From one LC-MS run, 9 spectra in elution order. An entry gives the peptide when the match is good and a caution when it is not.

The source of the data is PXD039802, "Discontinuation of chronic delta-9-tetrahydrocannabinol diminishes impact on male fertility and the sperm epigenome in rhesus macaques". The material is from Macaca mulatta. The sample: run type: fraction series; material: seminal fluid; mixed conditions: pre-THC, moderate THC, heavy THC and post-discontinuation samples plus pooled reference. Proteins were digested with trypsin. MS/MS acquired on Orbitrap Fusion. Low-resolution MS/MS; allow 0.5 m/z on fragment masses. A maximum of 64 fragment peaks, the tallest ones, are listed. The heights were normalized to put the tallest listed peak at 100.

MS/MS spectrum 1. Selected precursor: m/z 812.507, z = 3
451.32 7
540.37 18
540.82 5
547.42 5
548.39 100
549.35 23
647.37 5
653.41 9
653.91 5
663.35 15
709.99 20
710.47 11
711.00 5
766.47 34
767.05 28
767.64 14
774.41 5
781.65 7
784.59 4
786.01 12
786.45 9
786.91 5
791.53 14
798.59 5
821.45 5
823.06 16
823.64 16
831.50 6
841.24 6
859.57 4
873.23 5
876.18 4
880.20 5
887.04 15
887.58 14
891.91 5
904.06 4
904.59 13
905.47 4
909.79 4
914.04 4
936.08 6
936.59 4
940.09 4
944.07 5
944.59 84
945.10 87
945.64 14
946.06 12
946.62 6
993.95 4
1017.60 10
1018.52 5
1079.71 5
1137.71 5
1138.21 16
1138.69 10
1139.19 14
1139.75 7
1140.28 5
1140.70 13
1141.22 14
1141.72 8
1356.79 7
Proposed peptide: (+304.21)-TIQK(+304.21)PEIILQDPK(+304.21), probability 99%
Monoisotopic mass: 2434.4981 Da | Explained intensity: 49% | Cleavages seen: 9 of 12 | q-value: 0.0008
Fragment annotation:
451.32 y1
548.39 y2
663.35 y3
791.53 y4
904.59 y5
1017.60 y6
1356.79 y9
647.37 b3
1079.71 b4
540.37 b4++
653.41 b6++
709.99 b7++
766.47 b8++
823.06 b9++
887.04 b10++
944.59 b11++
774.41 y4-NH3
549.35 y2 iso1
905.47 y5 iso1
1018.52 y6 iso1

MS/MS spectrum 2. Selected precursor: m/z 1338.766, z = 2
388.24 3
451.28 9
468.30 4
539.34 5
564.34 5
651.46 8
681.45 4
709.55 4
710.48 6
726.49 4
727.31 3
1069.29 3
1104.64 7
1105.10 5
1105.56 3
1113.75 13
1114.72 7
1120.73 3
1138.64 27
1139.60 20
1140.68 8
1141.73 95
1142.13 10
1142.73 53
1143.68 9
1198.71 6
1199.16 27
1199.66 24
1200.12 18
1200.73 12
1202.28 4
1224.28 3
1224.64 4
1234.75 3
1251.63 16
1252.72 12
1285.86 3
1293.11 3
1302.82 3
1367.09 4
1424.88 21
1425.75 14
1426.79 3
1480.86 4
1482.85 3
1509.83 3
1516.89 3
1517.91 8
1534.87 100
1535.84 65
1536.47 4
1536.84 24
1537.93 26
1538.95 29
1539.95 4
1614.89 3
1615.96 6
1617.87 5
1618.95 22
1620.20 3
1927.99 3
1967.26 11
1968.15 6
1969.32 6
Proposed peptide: (+304.21)-YAGLK(+304.21)PGELPTC(+57.02)ESLK(+304.21) as its M+1 isotope, probability 99%
Monoisotopic mass: 2674.5186 Da | Explained intensity: 62% | Cleavages seen: 9 of 15 | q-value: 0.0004
Fragment annotation:
451.28 y1
564.34 y2
651.46 y3
1138.64 y7
1251.63 y8
1534.87 y11
1967.26 y12
1069.29 y14++
468.30 b1
539.34 b2
709.55 b4
1141.73 b5
1424.88 b8
1537.93 b9
1120.73 y7-H2O
1234.75 y8-NH3
710.48 y10-H2O++
1516.89 y11-H2O
1517.91 y11-NH3
681.45 a4
1113.75 a5
1139.60 y7 iso1
1252.72 y8 iso1
1425.75 b8 iso1
1535.84 y11 iso1
1538.95 b9 iso1
1968.15 y12 iso1

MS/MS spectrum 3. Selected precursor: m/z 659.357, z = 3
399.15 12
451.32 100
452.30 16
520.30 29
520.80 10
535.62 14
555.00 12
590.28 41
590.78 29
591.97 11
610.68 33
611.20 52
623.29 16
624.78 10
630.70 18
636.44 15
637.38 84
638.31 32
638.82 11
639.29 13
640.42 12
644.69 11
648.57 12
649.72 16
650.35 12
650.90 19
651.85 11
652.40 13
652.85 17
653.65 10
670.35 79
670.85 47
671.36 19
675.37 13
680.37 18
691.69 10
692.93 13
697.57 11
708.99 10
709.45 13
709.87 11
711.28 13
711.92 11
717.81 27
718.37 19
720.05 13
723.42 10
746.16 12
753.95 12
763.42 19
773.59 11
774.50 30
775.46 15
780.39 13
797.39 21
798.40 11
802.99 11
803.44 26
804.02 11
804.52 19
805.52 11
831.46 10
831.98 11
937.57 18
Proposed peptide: (+304.21)-AGLQ(+0.98)VYNQC(+57.02)WK(+304.21), probability 90%
Monoisotopic mass: 1975.0483 Da | Explained intensity: 39% | Cleavages seen: 6 of 10 | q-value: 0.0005
Fragment annotation:
451.32 y1
637.38 y2
797.39 y3
520.30 y5++
675.37 b4
774.50 b5
937.57 b6
590.28 b8++
670.35 b9++
780.39 y3-NH3
452.30 y1 iso1
638.31 y2 iso1
775.46 b5 iso1
798.40 y3 iso1

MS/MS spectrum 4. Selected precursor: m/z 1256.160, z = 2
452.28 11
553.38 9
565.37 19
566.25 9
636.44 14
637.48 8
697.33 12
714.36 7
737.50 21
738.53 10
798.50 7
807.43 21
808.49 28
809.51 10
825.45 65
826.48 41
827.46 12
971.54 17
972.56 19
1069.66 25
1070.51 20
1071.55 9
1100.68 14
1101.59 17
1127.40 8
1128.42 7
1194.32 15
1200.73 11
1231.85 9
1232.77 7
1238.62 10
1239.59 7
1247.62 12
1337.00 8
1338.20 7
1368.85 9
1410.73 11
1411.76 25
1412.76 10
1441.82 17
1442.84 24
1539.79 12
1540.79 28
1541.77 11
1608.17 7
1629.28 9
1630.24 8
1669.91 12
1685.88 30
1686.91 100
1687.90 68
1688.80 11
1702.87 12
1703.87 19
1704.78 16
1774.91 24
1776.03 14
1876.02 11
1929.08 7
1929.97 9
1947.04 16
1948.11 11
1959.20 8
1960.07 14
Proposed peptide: (+304.21)-FTGSQ(+0.98)PFGQGVEYATANK(+304.21), probability 30%; else (+304.21)-FTGSQPFGQ(+0.98)GVEYATANK(+304.21), probability 25%
Fragment annotation (best match):
565.37 y2
636.44 y3
737.50 y4
971.54 y6
1100.68 y7
1441.82 y11
452.28 b1
553.38 b2
697.33 b4
1411.76 b11
1540.79 b12
1703.87 b13
1774.91 b14
1876.02 b15
1947.04 b16
1238.62 b9-NH3
1686.91 b13-NH3
1929.08 b16-H2O
798.50 a5
808.49 y5 or b5-H2O
1685.88 y13 or b13-H2O
566.25 y2 iso1
738.53 y4 iso1
1412.76 b11 iso1
1541.77 b12 iso1
1687.90 b13-NH3 iso1
1704.78 b13 iso1
1776.03 b14 iso1
1948.11 b16 iso1

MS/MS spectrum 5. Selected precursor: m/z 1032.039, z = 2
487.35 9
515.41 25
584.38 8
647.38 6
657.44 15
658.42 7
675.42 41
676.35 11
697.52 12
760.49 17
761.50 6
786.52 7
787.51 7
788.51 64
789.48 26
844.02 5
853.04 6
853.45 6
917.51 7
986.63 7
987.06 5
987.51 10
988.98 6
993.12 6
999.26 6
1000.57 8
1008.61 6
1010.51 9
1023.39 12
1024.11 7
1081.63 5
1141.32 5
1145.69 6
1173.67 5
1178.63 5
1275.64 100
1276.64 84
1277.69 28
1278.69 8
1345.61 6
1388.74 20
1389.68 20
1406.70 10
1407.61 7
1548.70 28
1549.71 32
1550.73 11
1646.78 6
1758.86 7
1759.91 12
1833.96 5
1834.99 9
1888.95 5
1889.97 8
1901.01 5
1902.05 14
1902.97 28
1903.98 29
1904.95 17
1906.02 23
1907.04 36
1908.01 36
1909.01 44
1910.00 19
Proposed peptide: (+304.21)-PIC(+57.02)LPC(+57.02)TMEANLALR, probability 99%
Monoisotopic mass: 2062.0698 Da | Explained intensity: 57% | Cleavages seen: 8 of 14 | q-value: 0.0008
Fragment annotation:
786.52 y7
917.51 y8
1178.63 y10
1275.64 y11
1388.74 y12
1548.70 y13
515.41 b2
675.42 b3
788.51 b4
1277.69 b8
1406.70 b9
1888.95 b14
1000.57 y9-H2O
1389.68 b9-NH3
1758.86 b13-NH3
487.35 a2
647.38 a3
760.49 a4
657.44 y6 or b3-H2O
1023.39 p-H2O++
676.35 b3 iso1
789.48 b4 iso1
1276.64 y11 iso1
1278.69 b8 iso1
1407.61 b9 iso1
1549.71 y13 iso1

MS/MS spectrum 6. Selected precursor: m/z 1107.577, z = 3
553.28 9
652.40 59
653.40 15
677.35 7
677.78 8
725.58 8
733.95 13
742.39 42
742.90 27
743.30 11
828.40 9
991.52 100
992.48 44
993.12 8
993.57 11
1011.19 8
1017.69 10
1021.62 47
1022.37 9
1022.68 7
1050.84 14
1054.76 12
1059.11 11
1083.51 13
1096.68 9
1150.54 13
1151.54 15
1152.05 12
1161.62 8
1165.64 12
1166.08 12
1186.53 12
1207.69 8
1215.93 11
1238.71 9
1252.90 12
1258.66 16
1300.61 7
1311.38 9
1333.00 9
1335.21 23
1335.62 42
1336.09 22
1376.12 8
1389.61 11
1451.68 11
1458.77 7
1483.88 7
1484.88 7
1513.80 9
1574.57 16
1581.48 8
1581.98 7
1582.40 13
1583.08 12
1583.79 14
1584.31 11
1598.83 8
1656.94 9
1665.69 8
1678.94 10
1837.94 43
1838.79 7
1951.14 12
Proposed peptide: (+304.21)-TFVPGSQPGEFTLGN(+0.98)IQNHPGLTSYVVR, probability 85%
Monoisotopic mass: 3319.7162 Da | Explained intensity: 50% | Cleavages seen: 9 of 27 | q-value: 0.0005
Fragment annotation:
991.52 y9
1483.88 y13
742.39 y13++
1598.83 y14
828.40 y15++
1150.54 y21++
1335.62 y25++
553.28 b2
652.40 b3
1021.62 b7
1451.68 b11
1665.69 b13
1837.94 b15
1951.14 b16
1165.64 b19++
1581.98 y14-NH3
653.40 b3 iso1
992.48 y9 iso1
1484.88 y13 iso1
1838.79 b15 iso1

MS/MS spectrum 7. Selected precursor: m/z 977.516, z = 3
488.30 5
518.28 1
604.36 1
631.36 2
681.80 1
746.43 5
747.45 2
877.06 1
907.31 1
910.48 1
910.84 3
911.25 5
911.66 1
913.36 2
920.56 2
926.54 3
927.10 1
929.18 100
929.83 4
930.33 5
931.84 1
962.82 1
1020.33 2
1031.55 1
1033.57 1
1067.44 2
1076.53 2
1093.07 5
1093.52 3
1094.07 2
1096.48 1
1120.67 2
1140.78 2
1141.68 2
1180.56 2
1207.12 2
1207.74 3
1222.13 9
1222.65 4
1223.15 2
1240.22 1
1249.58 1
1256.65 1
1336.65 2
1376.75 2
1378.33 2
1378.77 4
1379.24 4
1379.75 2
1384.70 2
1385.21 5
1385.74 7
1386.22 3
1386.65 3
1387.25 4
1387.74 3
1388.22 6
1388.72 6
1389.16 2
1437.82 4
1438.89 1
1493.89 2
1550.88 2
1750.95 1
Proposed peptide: unknown

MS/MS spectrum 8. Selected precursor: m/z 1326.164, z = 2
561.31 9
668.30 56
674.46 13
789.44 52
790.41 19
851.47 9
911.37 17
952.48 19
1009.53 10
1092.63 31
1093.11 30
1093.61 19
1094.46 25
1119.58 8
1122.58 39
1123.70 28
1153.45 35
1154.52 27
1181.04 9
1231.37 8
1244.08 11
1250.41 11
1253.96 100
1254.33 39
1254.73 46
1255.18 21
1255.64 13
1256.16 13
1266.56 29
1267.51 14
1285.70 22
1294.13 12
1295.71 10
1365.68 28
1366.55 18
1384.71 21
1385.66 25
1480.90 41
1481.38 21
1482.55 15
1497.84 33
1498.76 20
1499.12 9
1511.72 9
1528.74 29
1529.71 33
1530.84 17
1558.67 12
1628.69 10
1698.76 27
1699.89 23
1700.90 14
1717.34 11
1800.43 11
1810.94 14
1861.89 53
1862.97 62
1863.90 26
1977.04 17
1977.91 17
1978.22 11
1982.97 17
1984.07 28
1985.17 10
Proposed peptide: (+304.21)-QQLDYGIYVINQAGDTMFNR as its M+1 isotope, probability 98%
Monoisotopic mass: 2649.3182 Da | Explained intensity: 54% | Cleavages seen: 12 of 19 | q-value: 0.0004
Fragment annotation:
668.30 y5
911.37 y8
1153.45 y10
1266.56 y11
1365.68 y12
1528.74 y13
1698.76 y15
1861.89 y16
1977.04 y17
561.31 b2
674.46 b3
789.44 b4
952.48 b5
1009.53 b6
1122.58 b7
1285.70 b8
1384.71 b9
1497.84 b10
1810.94 b13
1982.97 b15
1511.72 y13-NH3
790.41 b4 iso1
1123.70 b7 iso1
1154.52 y10 iso1
1267.51 y11 iso1
1366.55 y12 iso1
1498.76 b10 iso1
1529.71 y13 iso1
1699.89 y15 iso1
1862.97 y16 iso1
1977.91 y17 iso1

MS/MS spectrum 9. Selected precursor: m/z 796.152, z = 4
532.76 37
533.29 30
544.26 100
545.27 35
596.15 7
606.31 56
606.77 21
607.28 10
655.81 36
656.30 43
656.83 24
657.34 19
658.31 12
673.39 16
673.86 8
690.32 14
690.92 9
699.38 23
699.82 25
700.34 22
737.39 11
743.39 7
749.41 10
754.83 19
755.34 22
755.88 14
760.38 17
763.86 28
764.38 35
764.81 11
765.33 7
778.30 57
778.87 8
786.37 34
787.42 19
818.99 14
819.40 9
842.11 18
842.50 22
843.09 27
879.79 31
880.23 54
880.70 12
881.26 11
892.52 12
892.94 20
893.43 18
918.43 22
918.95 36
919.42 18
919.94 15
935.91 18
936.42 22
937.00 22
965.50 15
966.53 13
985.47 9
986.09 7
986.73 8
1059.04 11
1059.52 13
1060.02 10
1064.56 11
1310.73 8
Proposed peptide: (+304.21)-EIMASEVFVSFQYPEFSVELPNTGR as its M+1 isotope, probability 99%
Monoisotopic mass: 3179.5810 Da | Explained intensity: 28% | Cleavages seen: 11 of 24 | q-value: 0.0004
Fragment annotation:
544.26 y5
786.37 y7
673.39 y12++
755.34 y13++
818.99 y14++
892.52 y15++
936.42 y16++
985.47 y17++
1059.52 y18++
749.41 b4
965.50 b6
1064.56 b7
1310.73 b9
918.95 b13++
545.27 y5 iso1
787.42 y7 iso1